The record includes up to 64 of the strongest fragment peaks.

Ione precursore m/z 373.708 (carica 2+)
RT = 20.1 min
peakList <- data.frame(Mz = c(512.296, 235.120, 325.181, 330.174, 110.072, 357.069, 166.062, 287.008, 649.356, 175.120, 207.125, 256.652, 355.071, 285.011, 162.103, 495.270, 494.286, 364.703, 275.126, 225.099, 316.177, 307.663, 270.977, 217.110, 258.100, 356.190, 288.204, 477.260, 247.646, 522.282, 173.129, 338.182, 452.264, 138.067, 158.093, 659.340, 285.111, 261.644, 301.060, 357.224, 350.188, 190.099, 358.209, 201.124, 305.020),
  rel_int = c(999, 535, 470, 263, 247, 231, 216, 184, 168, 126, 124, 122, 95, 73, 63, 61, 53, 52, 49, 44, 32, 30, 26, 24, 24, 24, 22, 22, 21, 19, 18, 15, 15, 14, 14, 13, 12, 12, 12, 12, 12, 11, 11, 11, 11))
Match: PHHSIR
Chance of being right: 85%
Next best: something else, probability 15%
Chemical formula: C32H51N13O8; Calculated mass: 745.3984 Da; Backbone bonds with an ion: 4 of 5; Order taken from the database: H3-S4
Peak labels: 175.120 = y1, 288.204 = y2, 512.296 = y4, 256.652 = y4++, 649.356 = y5, 325.181 = y5++, 235.120 = b2, 158.093 = y1-NH3, 357.224 = y3-H2O, 358.209 = y3-NH3, 494.286 = y4-H2O, 495.270 = y4-NH3, 247.646 = y4-H2O++, 316.177 = y5-H2O++, 217.110 = b2-H2O, 207.125 = a2, 364.703 = parent-H2O++, 173.129 = SI-CO internal, 201.124 = SI internal, 225.099 = HS internal, 275.126 = HH internal, 338.182 = HSI internal, 110.072 = Imm-H

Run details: Sample source (organism): Homo sapiens. The spectra were recorded with HCD fragmentation.